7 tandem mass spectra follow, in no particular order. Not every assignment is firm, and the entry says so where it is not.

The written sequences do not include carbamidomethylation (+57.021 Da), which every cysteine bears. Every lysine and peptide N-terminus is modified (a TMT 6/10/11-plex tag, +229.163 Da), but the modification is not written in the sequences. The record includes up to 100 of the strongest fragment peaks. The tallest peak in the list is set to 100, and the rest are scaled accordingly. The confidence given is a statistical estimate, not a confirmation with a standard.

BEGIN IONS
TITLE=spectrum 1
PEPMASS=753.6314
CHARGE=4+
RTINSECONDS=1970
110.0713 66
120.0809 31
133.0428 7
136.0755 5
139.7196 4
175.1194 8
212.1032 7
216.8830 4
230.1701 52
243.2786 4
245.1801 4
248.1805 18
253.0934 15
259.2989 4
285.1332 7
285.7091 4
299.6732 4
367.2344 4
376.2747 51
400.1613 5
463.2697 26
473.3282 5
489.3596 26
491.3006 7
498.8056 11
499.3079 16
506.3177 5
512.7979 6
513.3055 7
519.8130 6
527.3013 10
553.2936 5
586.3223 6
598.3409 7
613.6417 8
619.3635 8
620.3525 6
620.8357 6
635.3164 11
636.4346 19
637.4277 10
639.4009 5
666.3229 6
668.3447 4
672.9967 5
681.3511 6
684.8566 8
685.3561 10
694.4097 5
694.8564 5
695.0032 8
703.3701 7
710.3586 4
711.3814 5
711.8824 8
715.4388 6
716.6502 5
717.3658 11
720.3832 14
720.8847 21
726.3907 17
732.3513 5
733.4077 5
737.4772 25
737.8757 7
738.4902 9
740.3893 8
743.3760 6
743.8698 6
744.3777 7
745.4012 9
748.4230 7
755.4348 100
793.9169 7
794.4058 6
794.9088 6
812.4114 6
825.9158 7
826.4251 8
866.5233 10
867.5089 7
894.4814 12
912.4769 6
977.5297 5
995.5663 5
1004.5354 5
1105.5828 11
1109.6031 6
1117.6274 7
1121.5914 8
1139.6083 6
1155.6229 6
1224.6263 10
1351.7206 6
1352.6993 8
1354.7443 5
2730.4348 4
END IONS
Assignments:
376.2747  y1 +K
489.3596  y2 +L
245.1801  y2^2
636.4346  y3 +F
737.4772  y4 +T
866.5233  y5 +E
995.5663  y6 +E
1109.6031  y7 +N
1224.6263  y8 +D
681.3511  y9^2 +H
463.2697  b6^2
512.7979  b7^2 +V
586.3223  b8^2 +M(ox)
666.3229  b9^2 +C
825.9158  b12^2 +TAF
672.9967  b15^3 +HDN
694.4097  b4-17
743.3760  b11-18^2
743.8698  b11-17^2
400.1613  int. FHD
110.0713  immonium H
120.0809  immonium F
133.0428  immonium C(cam)
230.1701  intact tag
744.3777  b11-17^2+i
Proposed peptides:
#1 VRPEVDVM(ox)CTAFHDNEETFLK (very strong, 99%)
Calculated mass: 3010.4934 Da
Intensity explained: 39%
From protein: Albumin (ALB, P02768)
Protein positions: 140-160
Organism: Homo sapiens
Specificity: one end was not made by the enzyme

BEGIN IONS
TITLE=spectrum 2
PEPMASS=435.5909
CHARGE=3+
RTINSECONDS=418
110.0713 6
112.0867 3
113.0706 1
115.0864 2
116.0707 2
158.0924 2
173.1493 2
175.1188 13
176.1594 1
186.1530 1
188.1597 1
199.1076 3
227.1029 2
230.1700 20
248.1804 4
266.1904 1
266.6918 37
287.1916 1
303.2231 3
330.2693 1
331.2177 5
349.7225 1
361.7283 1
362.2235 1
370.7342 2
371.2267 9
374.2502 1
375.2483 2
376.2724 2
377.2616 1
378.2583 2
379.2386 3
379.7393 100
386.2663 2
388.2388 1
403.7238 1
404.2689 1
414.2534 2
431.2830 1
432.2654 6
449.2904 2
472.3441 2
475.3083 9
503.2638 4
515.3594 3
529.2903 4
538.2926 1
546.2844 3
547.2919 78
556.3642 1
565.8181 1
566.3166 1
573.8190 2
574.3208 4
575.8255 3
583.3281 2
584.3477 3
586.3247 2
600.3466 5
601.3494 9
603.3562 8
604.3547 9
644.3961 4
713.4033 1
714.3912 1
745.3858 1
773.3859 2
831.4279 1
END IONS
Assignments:
175.1188  y1 +R
266.6918  y2^2 +K
379.7393  y4^2 +PE
331.2177  b1 +T
432.2654  b2 +T
547.2919  b3 +D
773.3859  b5 +PE
158.0924  y1-17
644.3961  y3-17
370.7342  y4-18^2
371.2267  y4-17^2
414.2534  b2-18
303.2231  a1
404.2689  a2
199.1076  int. PE-28
227.1029  int. PE
112.0867  immonium R-17
230.1700  intact tag
Proposed peptides:
#1 TTDPEKR (strong, 95%)
Calculated mass: 1303.7502 Da
Intensity explained: 69%
From protein: Plasminogen (PLG, P00747)
Protein positions: 166-172
Organism: Homo sapiens
Specificity: one end was not made by the enzyme

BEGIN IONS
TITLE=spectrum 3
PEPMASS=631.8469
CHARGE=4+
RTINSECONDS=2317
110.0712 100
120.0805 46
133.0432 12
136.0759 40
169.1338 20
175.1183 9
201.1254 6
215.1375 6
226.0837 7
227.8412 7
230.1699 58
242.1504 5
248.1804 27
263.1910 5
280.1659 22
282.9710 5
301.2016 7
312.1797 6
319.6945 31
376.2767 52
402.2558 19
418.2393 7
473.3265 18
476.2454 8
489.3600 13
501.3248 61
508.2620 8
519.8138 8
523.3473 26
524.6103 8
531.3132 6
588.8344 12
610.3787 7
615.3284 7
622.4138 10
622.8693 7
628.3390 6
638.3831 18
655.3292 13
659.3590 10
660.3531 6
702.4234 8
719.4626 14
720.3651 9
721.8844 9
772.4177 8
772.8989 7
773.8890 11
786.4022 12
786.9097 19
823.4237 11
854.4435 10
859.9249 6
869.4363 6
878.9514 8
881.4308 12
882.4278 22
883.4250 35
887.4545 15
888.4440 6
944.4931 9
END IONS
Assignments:
376.2767  y1 +K
523.3473  y2 +F
622.4138  y3 +V
719.4626  y4 +P
773.8890  y11^2
823.4237  y12^2 +V
887.4545  y13^2 +Q
402.2558  b2 +AT
501.3248  b3 +V
638.3831  b4 +H
319.6945  b4^2
615.3284  b9^2
721.8844  b11^2 +VN
786.4022  b12^2 +E
878.9514  y13-17^2
473.3265  a3
201.1254  int. TV
242.1504  int. IQ
110.0712  immonium H
120.0805  immonium F
136.0759  immonium Y
230.1699  intact tag
786.9097  b12^2+i
Proposed peptides:
#1 ATVHIQVNDVNEYAPVFK, carrying a sodium ion in place of a proton (+21.982 Da) at an undetermined site (strong, 90%)
From protein: Calsyntenin-1 (CLSTN1, O94985)
Protein positions: 148-165
Organism: Homo sapiens

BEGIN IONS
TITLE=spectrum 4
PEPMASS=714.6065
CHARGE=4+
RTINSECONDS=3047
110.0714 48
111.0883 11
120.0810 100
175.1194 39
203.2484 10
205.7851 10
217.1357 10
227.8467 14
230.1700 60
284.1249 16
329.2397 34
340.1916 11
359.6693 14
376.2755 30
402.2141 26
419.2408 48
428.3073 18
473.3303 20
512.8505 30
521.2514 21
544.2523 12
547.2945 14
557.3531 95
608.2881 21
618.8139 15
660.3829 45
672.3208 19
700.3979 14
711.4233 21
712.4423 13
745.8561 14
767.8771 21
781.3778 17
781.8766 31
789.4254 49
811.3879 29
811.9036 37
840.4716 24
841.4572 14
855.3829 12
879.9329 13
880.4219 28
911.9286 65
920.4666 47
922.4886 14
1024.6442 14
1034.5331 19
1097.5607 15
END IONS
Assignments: nothing assigned
Proposed peptides: no confident match

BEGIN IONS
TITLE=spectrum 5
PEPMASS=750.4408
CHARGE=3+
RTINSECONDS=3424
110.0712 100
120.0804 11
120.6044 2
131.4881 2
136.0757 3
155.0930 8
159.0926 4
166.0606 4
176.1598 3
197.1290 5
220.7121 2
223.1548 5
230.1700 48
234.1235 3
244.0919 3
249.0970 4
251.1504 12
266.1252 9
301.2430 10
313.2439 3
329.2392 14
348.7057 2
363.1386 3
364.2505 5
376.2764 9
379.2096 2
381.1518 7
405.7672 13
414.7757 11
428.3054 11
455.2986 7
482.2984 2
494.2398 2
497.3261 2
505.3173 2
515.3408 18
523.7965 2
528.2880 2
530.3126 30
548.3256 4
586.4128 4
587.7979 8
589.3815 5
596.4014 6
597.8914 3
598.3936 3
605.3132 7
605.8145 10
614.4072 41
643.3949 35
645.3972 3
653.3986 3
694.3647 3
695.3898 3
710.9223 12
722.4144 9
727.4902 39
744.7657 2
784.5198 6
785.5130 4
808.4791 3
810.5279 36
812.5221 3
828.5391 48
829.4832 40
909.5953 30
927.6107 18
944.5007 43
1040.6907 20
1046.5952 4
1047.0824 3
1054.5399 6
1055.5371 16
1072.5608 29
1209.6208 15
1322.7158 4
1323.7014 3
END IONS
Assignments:
376.2764  y1 +K
530.3126  y3 +N(-nh3)G
643.3949  y4 +L
829.4832  y5 +W
944.5007  y6 +D
1072.5608  y7 +Q
1209.6208  y8 +H
605.3132  y8^2
1322.7158  y9 +L
329.2392  b1 +V
428.3054  b2 +V
515.3408  b3 +S
614.4072  b4 +V
727.4902  b5 +L
828.5391  b6 +T
927.6107  b7 +V
1040.6907  b8 +L
589.3815  b9^2 +H
653.3986  b10^2 +Q
710.9223  b11^2 +D
1054.5399  y7-18
1055.5371  y7-17
497.3261  b3-18
596.4014  b4-18
810.5279  b6-18
909.5953  b7-18
301.2430  a1
586.4128  a4
744.7657  parent-17^3
223.1548  int. LH-28
244.0919  int. QD
251.1504  int. LH
266.1252  int. HQ
379.2096  int. LHQ
381.1518  int. HQD
110.0712  immonium H
159.0926  immonium W
230.1700  intact tag
605.8145  y8^2+i
Proposed peptides:
#1 VVSVLTVLHQDWLN(-nh3)GK (moderate, 75%)
#2 other (very weak, 25%)

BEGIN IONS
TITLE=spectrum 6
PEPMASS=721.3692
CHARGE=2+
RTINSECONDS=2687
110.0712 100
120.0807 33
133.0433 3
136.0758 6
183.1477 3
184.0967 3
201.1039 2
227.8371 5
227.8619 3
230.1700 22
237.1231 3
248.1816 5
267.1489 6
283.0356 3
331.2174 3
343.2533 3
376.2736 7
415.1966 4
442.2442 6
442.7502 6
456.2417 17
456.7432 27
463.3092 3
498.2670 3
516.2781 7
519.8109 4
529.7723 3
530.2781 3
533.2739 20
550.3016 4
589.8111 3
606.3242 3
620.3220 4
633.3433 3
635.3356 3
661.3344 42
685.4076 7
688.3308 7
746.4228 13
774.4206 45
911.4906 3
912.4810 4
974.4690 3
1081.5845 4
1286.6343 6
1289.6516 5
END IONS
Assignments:
237.1231  y2 +FA
331.2174  b1 +T
533.2739  b3 +SD
661.3344  b4 +Q
774.4206  b5 +I
456.2417  b6^2 +H
529.7723  b7^2 +F
633.3433  a4
746.4228  a5
110.0712  immonium H
120.0807  immonium F
230.1700  intact tag
530.2781  b7^2+i
Proposed peptides:
#1 TSDQIHFFFA (very strong, 99%)
Calculated mass: 1440.7241 Da
Intensity explained: 65%
Specificity: one end was not made by the enzyme

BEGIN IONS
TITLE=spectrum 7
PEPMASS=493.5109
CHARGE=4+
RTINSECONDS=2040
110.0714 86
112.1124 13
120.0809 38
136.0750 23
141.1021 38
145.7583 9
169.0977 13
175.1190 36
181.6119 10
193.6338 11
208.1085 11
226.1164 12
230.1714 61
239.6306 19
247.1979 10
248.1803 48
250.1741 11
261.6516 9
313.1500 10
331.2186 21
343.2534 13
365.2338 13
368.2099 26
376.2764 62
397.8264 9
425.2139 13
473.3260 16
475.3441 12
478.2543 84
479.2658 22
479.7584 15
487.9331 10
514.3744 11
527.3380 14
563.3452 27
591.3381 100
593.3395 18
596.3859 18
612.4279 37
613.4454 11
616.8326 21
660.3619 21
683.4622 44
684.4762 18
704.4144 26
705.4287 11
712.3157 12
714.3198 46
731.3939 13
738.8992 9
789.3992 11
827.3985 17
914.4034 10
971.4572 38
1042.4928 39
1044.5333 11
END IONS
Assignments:
175.1190  y1 +R
425.2139  y3 +SY
714.3198  y6 +GS(-h2o)Y
827.3985  y7 +L
971.4572  y9 +GS
1042.4928  y10 +A
331.2186  b1 +T
478.2543  b2 +M(ox)
591.3381  b3 +L
704.4144  b4 +L
527.3380  b3-64
563.3452  a3
226.1164  int. PAG
313.1500  int. PAGS
136.0750  immonium Y
230.1714  intact tag
Proposed peptides:
#1 TM(ox)LLQPAGSLGS(-h2o)YSYR (moderate, 80%)
#2 other (very weak, 20%)

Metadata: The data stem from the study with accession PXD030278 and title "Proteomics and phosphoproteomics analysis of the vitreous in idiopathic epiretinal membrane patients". Organism: Homo sapiens. The study characterizes the vitreous proteome and phosphoproteome of patients with idiopathic epiretinal membrane, compared with patients with idiopathic macular hole as controls, to find fibrosis-related biomarkers and therapeutic targets. Samples were TMT-labelled and pooled, with parallel reaction monitoring used for verification. Conditions of this sample: material: vitreous humor. The proteins underwent trypsin digestion. Instrument: Orbitrap Exploris 480; fragmentation: HCD.